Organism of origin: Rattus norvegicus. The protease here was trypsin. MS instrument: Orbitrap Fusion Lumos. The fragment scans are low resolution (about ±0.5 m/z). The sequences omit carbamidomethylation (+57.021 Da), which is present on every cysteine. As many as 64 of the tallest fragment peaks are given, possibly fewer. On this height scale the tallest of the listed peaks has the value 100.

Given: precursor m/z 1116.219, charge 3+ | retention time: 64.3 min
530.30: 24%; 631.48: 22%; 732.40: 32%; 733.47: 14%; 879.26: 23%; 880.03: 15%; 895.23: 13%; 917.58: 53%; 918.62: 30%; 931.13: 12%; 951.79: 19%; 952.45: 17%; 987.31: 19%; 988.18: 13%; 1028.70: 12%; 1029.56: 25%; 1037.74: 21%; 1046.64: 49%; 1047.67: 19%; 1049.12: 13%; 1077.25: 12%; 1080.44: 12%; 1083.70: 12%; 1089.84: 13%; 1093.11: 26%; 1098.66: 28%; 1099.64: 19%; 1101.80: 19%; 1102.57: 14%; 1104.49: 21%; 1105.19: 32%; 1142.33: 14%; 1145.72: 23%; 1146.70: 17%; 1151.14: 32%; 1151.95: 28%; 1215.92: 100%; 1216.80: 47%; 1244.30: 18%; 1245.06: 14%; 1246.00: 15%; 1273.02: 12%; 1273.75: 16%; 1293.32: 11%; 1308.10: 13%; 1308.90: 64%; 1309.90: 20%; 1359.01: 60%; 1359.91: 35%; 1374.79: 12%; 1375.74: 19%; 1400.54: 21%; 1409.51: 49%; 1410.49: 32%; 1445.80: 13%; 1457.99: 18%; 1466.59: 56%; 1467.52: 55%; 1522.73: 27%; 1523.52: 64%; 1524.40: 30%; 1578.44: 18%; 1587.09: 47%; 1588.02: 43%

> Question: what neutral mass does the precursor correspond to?
Subtract 1.00728 from the m/z and multiply the result by 3: 3345.635 Da.

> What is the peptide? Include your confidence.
{"VREAMCPGVSGEDSSLLLATQVEGQTTNLQR": 0.99}

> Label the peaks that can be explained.
530.30 is y4 | 631.48 is y5 +T | 732.40 is y6 +T | 917.58 is y8 +GQ | 1046.64 is y9 +E | 1145.72 is y10 +V | 1374.79 is y12 +TQ | 1445.80 is y13 +A | 895.23 is b17²⁺ | 951.79 is b18²⁺ +L | 987.31 is b19²⁺ +A | 1101.80 is b21²⁺ +TQ | 1151.14 is b22²⁺ +V | 1215.92 is b23²⁺ +E | 1244.30 is b24²⁺ +G | 1308.10 is b25²⁺ +Q | 1359.01 is b26²⁺ +T | 1409.51 is b27²⁺ +T | 1466.59 is b28²⁺ +N | 1522.73 is b29²⁺ +L | 1587.09 is b30²⁺ +Q | 1142.33 is b22-H2O²⁺ | 1037.74 is y19²⁺ or b20²⁺ | 1273.75 is y11 or b12 | 733.47 is y6+i | 918.62 is y8+i | 1047.67 is y9+i | 1146.70 is y10+i

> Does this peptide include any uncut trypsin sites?
Missed after R2; count 1.

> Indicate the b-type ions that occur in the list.
b17, b18, b19, b21, b22, b23, b24, b25, b26, b27, b28, b29 and b30.

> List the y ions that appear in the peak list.
y4, y5, y6, y8, y9, y10, y12 and y13.

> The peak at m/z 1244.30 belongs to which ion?
The identity of the m/z 1244.30 peak is b24²⁺: the first 24 residues (VREAMCPGVSGEDSSLLLATQVEG), charge 2+.